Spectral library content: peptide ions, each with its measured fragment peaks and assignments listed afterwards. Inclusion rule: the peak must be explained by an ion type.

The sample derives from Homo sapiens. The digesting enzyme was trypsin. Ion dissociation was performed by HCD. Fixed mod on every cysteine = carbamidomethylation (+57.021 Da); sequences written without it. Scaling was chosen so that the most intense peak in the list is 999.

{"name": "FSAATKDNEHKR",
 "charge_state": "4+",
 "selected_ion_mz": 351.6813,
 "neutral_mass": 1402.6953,
 "m_z": [102.06,110.07,112.09,120.08,131.08,159.08,175.12,207.11,220.64,301.19,303.21,366.86,390.54,399.69,419.55,440.27,455.23,463.74,514.27,540.78,541.28,549.79,585.30,683.36,798.39],
 "ab": [85,159,61,999,274,175,226,74,72,23,74,83,71,50,101,76,46,104,180,24,55,227,61,52,81],
 "label": ["E immonium","H immonium","R-NH3 immonium","F immonium","internal SA-CO","internal SA","y1","a2","y3++","internal ATK","y2","y9+++","y10+++","y6++","y11+++","y3","y7-NH3++","y7++","y8++","y9-H2O++","y9-NH3++","y9++","y10++","y5","y6"]}
Assignment confidence: 99%

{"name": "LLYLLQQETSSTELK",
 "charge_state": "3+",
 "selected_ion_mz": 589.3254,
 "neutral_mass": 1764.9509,
 "m_z": [129.10,130.09,136.08,147.11,199.18,227.18,242.15,249.16,260.20,277.15,355.23,389.24,390.24,475.33,502.75,503.32,566.78,577.32,664.35,765.40,876.43,894.44,1004.49,1005.48,1133.54],
 "ab": [294,97,645,328,810,638,203,454,305,457,67,74,903,164,67,464,75,288,524,999,89,404,71,259,73],
 "label": ["y1-H2O","y1-NH3","Y immonium","y1","a2","b2","internal LQ","internal LY-CO","y2","internal LY","internal LLQ","y3","b3","a4","y9-H2O++","b4","y10-H2O++","y5","y6","y7","y8-H2O","y8","y9-H2O","y9-NH3","y10-NH3"]}
Assignment confidence: 99%

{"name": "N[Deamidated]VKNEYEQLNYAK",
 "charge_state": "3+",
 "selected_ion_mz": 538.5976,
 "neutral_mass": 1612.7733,
 "m_z": [129.10,130.09,136.08,147.11,187.11,215.10,218.15,228.13,278.11,293.11,372.19,381.21,391.20,439.70,457.24,478.23,495.26,535.25,569.26,586.28,608.34,691.35,691.84,700.35,719.38,732.32,736.40,749.35,847.43,865.44],
 "ab": [326,128,999,159,421,75,150,84,69,38,98,159,48,39,105,85,411,100,44,625,586,71,105,79,279,42,345,183,134,280],
 "label": ["y1-H2O","y1-NH3","Y immonium","y1","a2","b2","y2","internal LN","internal NY","internal EY","internal KNE","y3","internal LNY","b7++","b4","y4-NH3","y4","internal KNEY","b5-NH3","b5","y5","y11-H2O++","y11-NH3++","y11++","y6-NH3","b6-NH3","y6","b6","y7-H2O","y7"]}
Assignment confidence: 98%